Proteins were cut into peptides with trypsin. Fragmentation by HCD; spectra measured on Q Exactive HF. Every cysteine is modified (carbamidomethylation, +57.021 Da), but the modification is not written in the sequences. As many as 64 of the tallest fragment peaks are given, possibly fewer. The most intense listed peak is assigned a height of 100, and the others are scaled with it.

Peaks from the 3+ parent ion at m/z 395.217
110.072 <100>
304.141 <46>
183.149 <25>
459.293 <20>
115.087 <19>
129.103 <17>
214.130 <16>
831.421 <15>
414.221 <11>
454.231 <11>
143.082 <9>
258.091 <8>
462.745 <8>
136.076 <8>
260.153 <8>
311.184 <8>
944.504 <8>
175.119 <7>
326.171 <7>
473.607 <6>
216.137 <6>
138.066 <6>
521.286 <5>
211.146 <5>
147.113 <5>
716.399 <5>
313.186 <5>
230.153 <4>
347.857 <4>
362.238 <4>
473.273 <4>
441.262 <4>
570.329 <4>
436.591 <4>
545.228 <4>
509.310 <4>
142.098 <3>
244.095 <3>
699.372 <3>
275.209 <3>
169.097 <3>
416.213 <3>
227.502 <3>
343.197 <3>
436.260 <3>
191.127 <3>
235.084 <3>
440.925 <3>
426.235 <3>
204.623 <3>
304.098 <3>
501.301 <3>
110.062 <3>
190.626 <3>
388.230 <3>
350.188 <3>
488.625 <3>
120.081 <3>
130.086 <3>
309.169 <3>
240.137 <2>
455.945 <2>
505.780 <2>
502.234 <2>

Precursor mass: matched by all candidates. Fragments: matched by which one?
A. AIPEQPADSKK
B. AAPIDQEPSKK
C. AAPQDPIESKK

B: AAPIDQEPSKK. Matching the b and y ions to the spectrum gives 3 for A, 12 for B and 7 for C.

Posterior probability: 99%
Fragment annotation:
a2: 115.09
y1-H2O: 129.10
y1-NH3: 130.09
b2: 143.08
y1: 147.11
y4^2: 230.15
b3: 240.14
y2: 275.21
int PSK: 313.19
int PID: 326.17
y9^3: 347.86
y6-NH3^2: 350.19
y3: 362.24
y7^2: 416.21
int PIDQ: 454.23
y4: 459.29
y9^2: 521.29
y5-H2O: 570.33
y6-NH3: 699.37
y6: 716.40
y7: 831.42
y8: 944.50